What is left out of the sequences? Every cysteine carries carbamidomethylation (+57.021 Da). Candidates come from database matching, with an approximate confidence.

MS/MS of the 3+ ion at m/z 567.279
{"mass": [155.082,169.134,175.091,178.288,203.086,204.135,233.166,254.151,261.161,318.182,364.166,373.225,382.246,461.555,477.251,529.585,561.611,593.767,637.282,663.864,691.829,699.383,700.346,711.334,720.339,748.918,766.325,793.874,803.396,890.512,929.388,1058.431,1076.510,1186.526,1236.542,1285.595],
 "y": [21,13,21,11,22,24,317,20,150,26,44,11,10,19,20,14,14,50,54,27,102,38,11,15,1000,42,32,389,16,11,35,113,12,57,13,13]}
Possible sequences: no reliable match
Observed mass: 1698.815 Da

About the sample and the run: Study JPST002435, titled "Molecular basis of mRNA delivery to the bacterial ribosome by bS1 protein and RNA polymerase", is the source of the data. Sampled organism(s): Escherichia coli. Recorded for this sample: fraction: peptide SEC fraction 10. The peptides result from digestion with trypsin. Measured on Orbitrap Fusion Lumos (HCD).